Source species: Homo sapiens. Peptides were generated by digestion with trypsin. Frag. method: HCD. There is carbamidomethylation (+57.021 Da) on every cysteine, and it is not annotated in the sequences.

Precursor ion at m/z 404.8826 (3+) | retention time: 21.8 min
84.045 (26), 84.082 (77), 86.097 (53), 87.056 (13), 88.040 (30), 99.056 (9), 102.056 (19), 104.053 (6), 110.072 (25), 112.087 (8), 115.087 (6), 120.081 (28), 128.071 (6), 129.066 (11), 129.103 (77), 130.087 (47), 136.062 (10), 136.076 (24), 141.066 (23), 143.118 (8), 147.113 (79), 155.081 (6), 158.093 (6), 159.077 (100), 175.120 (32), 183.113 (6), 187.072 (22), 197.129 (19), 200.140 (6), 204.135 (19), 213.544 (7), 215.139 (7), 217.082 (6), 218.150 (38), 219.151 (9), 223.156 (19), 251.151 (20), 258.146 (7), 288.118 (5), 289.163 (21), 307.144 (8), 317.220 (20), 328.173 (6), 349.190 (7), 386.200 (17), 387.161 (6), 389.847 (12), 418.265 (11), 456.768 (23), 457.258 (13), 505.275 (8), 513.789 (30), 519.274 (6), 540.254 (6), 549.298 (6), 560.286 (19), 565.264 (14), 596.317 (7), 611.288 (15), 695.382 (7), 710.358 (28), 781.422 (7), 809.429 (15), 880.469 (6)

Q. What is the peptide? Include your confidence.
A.
1. DANGRPDAVVAK - firm, 99%

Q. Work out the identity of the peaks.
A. 159.077 a2, 147.113 y1, 129.103 y1-H2O, 84.082 K-NH3 immonium, 130.087 y1-NH3, 218.150 y2, 513.789 y10^2, 88.040 a1, 456.768 y9^2, 187.072 b2, 317.220 y3, 611.288 b6, 87.056 N immonium, 505.275 y10-NH3^2, 112.087 R-NH3 immonium, 328.173 internal NGR, 200.140 y2-H2O

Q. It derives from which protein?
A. Ubiquitin carboxyl-terminal hydrolase 4 (USP4, Q13107), residues 422 to 433.